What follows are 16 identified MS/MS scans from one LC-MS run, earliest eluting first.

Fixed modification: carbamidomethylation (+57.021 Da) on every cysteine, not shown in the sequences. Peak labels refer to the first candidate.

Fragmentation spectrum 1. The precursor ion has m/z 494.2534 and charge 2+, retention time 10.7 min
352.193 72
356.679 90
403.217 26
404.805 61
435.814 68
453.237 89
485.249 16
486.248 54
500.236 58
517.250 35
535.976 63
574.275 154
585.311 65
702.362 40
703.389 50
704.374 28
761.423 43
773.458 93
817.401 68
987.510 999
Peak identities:
403.217 → y3
517.250 → y4
574.275 → y5
702.362 → y6
817.401 → y7
500.236 → y4-NH3
453.237 → b5-H2O
485.249 → prec-H2O++
Putative peptide: GLDKGNMPR (99%)
Bonds covered: 5 of 8

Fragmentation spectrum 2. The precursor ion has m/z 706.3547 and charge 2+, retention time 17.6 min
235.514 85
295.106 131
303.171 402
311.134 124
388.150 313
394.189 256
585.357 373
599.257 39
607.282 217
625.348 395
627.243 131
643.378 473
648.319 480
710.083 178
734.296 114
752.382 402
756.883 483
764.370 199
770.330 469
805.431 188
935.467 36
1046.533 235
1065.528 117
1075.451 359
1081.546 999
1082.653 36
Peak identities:
585.357 → y5
805.431 → y7
1081.546 → y9
607.282 → b6
770.330 → b7
625.348 → y6-NH3
935.467 → y8-NH3
Putative peptide: SSGVEFYGPNRAK (90%)
Bonds covered: 4 of 12

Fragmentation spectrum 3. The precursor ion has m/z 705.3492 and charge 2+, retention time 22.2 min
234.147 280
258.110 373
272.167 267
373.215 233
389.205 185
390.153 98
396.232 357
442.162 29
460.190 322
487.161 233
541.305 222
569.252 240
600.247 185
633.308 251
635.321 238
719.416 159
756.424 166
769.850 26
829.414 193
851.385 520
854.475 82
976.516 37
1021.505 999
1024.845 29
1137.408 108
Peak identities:
234.147 → y2
635.321 → y6
1021.505 → y10
389.205 → b4
258.110 → b3-H2O
541.305 → b6-H2O
Putative peptide: STSLAVSEACGISK (90%)
Bonds covered: 3 of 13

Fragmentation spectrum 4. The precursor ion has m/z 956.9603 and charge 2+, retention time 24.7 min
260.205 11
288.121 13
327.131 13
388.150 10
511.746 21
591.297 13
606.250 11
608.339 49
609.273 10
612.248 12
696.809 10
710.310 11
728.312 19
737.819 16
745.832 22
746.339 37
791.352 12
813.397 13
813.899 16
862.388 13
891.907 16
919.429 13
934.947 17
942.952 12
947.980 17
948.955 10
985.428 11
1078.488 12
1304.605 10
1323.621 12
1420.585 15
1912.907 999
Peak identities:
608.339 → y5
813.397 → y14++
288.121 → b3
591.297 → b5
919.429 → b8
710.310 → b13++
745.832 → b14++
1304.605 → y12-H2O
1912.907 → prec
746.339 → b14++ isotope
813.899 → y14++ isotope
Putative peptide: SAEFRAEQEAADNAYLK (90%)
Bonds covered: 6 of 16

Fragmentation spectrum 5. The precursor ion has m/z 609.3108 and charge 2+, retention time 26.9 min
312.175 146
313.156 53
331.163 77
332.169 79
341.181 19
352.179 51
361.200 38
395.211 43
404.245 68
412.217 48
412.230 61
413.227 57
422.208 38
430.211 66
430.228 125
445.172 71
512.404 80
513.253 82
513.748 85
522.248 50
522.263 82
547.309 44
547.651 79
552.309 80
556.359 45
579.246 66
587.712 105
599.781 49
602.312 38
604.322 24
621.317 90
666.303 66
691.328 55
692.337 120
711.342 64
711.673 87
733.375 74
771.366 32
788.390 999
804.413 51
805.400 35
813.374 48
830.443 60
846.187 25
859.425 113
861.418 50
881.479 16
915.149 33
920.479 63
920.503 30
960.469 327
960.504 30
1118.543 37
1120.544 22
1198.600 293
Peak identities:
361.200 → y2
691.328 → y6
788.390 → y7
859.425 → y8
430.211 → y8++
960.469 → y9
1118.543 → y11
430.228 → b5
771.366 → y7-NH3
522.263 → y10-H2O++
341.181 → b4-H2O
412.217 → b5-H2O
711.342 → b8-H2O
331.163 → int(GTTA)
Putative peptide: VGTTAPAMGAWR (99%)
Bonds covered: 6 of 11

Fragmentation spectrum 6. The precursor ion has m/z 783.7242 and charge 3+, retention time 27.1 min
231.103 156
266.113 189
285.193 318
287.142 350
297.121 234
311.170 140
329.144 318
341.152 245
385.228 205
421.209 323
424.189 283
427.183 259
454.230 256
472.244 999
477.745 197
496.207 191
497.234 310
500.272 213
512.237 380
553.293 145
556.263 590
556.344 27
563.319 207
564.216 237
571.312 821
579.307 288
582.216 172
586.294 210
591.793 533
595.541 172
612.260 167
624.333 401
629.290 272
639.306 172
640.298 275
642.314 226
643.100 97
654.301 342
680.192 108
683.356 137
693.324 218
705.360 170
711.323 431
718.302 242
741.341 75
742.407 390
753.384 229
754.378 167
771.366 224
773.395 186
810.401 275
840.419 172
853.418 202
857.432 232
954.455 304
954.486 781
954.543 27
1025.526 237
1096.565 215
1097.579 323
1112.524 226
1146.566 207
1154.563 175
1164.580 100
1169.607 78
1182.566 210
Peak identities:
556.344 → y5
742.407 → y7
857.432 → y8
954.486 → y9
477.745 → y9++
1025.526 → y10
1096.565 → y11
472.244 → b5
571.312 → b6
1182.566 → b13
840.419 → y8-NH3
454.230 → b5-H2O
553.293 → b6-H2O
624.333 → b7-H2O
753.384 → b8-H2O
810.401 → b9-H2O
1154.563 → a13
311.170 → int(AAAP)
512.237 → int(PDGEL)
Putative peptide: VAAETVAEGGPEAAAAPDGELQAPK (90%)
Bonds covered: 9 of 24

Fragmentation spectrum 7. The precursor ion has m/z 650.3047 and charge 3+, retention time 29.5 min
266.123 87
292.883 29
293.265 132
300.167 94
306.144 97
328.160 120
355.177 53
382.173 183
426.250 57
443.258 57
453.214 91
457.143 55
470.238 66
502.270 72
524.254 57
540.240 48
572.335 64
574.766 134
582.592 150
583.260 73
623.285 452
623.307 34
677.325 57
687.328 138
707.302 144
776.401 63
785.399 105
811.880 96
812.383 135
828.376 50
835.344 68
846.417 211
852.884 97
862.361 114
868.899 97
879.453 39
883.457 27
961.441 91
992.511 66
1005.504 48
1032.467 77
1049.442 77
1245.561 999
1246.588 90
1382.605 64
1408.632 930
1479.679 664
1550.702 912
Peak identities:
835.344 → y6
1049.442 → y8
574.766 → y9++
1245.561 → y10
623.285 → y10++
1408.632 → y11
1479.679 → y12
1550.702 → y13
328.160 → b4
470.238 → b6
382.173 → b5-NH3
453.214 → b6-NH3
524.254 → b7-NH3
300.167 → a4
306.144 → int(AAY)
677.325 → int(PVDVEH)
Putative peptide: AAANAAAYPVDVEHSFCR (90%)
Bonds covered: 8 of 17

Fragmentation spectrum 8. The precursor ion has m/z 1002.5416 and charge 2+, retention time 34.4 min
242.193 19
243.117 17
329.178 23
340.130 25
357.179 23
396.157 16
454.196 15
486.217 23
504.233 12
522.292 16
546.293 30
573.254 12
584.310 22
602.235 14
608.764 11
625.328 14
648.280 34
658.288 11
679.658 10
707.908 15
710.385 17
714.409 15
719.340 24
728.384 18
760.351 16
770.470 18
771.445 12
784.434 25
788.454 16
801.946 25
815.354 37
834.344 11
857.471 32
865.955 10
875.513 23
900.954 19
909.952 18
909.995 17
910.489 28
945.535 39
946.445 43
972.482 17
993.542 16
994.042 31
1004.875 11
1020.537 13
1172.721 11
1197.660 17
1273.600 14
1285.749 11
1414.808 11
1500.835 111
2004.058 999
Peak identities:
546.293 → y5
945.535 → y9
1285.749 → y12
1500.835 → y15
865.955 → y17++
504.233 → b5
648.280 → b7
946.445 → b10
329.178 → y3-NH3
857.471 → y8-NH3
900.954 → y18-NH3++
486.217 → b5-H2O
573.254 → b6-H2O
815.354 → b9-H2O
993.542 → prec-H2O++
2004.058 → prec
994.042 → prec-H2O++ isotope
Putative peptide: SVSETSGANLLASLKAEQAK (90%)
Bonds covered: 7 of 19

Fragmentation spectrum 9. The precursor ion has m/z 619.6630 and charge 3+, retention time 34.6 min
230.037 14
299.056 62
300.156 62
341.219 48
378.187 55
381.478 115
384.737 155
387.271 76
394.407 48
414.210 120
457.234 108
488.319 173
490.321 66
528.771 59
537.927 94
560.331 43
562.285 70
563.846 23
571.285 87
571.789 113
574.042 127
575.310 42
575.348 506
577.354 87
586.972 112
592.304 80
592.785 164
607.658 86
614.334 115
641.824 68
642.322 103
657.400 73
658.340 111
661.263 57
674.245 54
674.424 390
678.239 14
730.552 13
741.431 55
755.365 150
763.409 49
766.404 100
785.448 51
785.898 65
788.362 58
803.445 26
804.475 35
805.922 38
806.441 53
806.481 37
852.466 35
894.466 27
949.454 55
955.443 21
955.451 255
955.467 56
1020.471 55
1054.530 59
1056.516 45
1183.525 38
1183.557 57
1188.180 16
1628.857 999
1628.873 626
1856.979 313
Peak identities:
387.271 → y3
488.319 → y4
575.348 → y5
674.424 → y6
766.404 → y14++
1628.857 → y15
1054.530 → b10
1183.557 → b11
641.824 → b12++
657.400 → y6-NH3
785.448 → y7-H2O
805.922 → y15-H2O++
763.409 → b7-H2O
1856.979 → prec
300.156 → int(AEV)
642.322 → b12++ isotope
Putative peptide: LDPARDLSDAEVSTVIR (90%)
Bonds covered: 7 of 16

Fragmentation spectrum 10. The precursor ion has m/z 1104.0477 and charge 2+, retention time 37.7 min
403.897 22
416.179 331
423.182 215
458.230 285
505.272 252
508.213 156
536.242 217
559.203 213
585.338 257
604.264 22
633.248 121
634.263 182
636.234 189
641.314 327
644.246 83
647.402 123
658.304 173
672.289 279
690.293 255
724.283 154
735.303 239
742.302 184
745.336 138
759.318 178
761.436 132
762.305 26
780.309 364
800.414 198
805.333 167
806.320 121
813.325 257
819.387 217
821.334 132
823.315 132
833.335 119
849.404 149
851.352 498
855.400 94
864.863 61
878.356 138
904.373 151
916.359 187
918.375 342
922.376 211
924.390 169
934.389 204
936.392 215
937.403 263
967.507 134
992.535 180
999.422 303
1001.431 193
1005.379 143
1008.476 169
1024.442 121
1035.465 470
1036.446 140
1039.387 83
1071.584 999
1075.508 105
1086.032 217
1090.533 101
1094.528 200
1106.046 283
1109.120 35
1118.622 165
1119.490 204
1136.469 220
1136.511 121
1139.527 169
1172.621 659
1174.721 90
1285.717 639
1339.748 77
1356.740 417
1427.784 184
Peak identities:
1071.584 → y11
1172.621 → y12
1285.717 → y13
1356.740 → y14
1427.784 → y15
536.242 → b5
780.309 → b7
851.352 → b8
922.376 → b9
1035.465 → b10
1136.511 → b11
1339.748 → y14-NH3
633.248 → b6-H2O
762.305 → b7-H2O
833.335 → b8-H2O
904.373 → b9-H2O
Putative peptide: VYTDGDEAALTPDVGGSGTLLR (90%)
Bonds covered: 6 of 21

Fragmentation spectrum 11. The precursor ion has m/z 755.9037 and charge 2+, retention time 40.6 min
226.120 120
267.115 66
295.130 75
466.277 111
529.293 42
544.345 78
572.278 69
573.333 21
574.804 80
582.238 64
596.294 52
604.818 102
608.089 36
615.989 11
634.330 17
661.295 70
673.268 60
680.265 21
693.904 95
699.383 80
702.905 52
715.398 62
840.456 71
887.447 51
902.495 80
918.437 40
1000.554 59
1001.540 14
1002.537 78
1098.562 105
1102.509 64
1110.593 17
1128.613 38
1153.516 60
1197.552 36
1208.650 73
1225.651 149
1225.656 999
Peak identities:
573.333 → y5
715.398 → y7
887.447 → y9
1000.554 → y10
1128.613 → y11
1225.656 → y12
1110.593 → y11-H2O
1208.650 → y12-NH3
604.818 → y12-NH3++
226.120 → int(PQ)
Putative peptide: WVPQLGDAAEVVAR (90%)
Bonds covered: 6 of 13

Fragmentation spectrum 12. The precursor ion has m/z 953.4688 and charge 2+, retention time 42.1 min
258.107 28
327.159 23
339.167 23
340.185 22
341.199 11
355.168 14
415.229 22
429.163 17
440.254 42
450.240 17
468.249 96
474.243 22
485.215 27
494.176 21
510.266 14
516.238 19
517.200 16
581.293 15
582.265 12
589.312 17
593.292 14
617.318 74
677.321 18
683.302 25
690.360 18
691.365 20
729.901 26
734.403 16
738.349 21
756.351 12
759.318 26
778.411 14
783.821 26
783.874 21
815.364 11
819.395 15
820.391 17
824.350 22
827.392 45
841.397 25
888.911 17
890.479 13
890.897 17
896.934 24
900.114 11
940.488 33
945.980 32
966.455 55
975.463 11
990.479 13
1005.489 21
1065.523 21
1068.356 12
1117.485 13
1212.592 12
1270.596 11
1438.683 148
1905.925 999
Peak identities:
819.395 → y7
966.455 → y8
1065.523 → y9
1212.592 → y10
1438.683 → y12
783.874 → y13++
896.934 → y15++
340.185 → b3
468.249 → b4
841.397 → b7
940.488 → b8
415.229 → y4-NH3
450.240 → b4-H2O
677.321 → b6-NH3
440.254 → a4
1905.925 → prec
Putative peptide: LPEQPEFVFEEEASVR (90%)
Bonds covered: 7 of 15

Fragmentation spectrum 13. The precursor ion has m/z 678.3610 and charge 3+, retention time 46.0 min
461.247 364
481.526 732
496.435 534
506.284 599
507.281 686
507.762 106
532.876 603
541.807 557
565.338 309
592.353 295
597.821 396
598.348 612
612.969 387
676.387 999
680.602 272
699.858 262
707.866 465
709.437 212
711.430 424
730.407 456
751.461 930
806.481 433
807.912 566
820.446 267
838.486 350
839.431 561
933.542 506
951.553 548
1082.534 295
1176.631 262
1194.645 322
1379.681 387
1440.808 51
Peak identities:
676.387 → y6
839.431 → y7
1082.534 → y9
709.437 → b7
951.553 → b9
1194.645 → b11
597.821 → b11++
707.866 → b13++
820.446 → b8-H2O
933.542 → b9-H2O
1176.631 → b11-H2O
Putative peptide: EAPKAVIELENYGLPFSR (90%)
Bonds covered: 5 of 17

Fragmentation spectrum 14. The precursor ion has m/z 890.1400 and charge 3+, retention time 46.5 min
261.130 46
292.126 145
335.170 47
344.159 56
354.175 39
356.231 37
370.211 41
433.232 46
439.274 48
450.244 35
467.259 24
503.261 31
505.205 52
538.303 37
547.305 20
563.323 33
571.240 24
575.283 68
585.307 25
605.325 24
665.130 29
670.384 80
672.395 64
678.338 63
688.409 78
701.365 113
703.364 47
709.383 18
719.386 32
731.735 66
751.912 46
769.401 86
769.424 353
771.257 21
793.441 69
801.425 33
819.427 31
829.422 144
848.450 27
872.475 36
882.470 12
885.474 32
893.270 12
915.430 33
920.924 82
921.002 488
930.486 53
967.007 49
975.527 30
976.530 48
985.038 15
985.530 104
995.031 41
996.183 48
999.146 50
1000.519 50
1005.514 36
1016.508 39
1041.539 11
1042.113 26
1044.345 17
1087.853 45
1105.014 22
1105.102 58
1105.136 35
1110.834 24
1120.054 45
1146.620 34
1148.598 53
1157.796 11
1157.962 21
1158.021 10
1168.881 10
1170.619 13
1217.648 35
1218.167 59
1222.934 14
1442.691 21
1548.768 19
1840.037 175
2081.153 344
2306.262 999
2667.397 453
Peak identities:
670.384 → y6
882.470 → y8
2081.153 → y18
1105.102 → y19++
2306.262 → y20
1217.648 → y22++
292.126 → b3
701.365 → b7
829.422 → b8
1148.598 → b21++
356.231 → y3-NH3
433.232 → y8-NH3++
975.527 → y17-H2O++
571.240 → b6-NH3
885.474 → b16-NH3++
801.425 → a8
354.175 → int(GAPQ)
370.211 → int(QLQ)
467.259 → int(PQLQ)
Putative peptide: YAGAPQLQPLEVIYSRPDPAEVVR (90%)
Bonds covered: 10 of 23

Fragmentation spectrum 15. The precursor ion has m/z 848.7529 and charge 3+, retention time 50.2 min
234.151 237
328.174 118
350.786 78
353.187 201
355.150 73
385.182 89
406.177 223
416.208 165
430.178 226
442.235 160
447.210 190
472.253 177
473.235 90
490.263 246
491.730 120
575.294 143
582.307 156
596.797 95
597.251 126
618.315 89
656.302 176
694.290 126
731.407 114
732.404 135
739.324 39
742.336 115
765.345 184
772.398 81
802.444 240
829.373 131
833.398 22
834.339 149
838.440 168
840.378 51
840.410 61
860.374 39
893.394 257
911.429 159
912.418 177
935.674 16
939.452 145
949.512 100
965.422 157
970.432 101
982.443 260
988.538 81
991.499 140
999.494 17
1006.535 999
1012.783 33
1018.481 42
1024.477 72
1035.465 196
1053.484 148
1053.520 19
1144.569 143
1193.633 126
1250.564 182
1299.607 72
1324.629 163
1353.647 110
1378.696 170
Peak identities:
490.263 → y4
618.315 → y5
731.407 → y6
802.444 → y7
949.512 → y8
1006.535 → y9
1378.696 → y12
739.324 → b8
840.378 → b9
982.443 → b11
1053.484 → b12
472.253 → y4-H2O
473.235 → y4-NH3
988.538 → y9-H2O
893.394 → b10-H2O
1035.465 → b12-H2O
385.182 → int(QQQ)
Putative peptide: AAGPTDPETAAALDAWGFALQQQSK (90%)
Bonds covered: 11 of 24

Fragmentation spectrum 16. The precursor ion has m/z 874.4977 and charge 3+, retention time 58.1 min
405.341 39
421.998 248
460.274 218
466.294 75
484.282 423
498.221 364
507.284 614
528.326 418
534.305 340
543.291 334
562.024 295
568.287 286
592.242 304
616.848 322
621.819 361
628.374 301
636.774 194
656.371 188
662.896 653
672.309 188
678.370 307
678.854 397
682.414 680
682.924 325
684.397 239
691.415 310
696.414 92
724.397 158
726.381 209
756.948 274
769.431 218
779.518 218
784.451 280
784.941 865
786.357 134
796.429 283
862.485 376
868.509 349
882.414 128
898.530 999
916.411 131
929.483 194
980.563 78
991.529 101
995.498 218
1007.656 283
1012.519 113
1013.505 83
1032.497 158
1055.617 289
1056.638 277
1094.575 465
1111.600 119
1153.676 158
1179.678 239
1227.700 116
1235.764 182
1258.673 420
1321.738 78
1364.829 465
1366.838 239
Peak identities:
460.274 → y4
898.530 → y8
1153.676 → y11
682.414 → y13++
991.529 → y18++
769.431 → b7
1012.519 → b9
1111.600 → b10
1258.673 → b11
678.370 → b12++
784.451 → b14++
862.485 → b16++
980.563 → y9-NH3
995.498 → b9-NH3
1094.575 → b10-NH3
726.381 → b13-NH3++
868.509 → prec-H2O+++
Putative peptide: IIKDVAENEVFPLVGVDPLIEIAK (90%)
Bonds covered: 10 of 23

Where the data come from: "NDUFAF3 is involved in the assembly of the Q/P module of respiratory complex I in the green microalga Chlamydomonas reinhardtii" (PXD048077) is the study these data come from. The origin of the sample is Chlamydomonas reinhardtii. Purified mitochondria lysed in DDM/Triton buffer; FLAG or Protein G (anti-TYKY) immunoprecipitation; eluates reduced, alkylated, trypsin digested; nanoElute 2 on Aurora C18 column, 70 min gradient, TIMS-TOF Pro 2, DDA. Protease for the digest: trypsin. What were the spectra measured on? Q Exactive.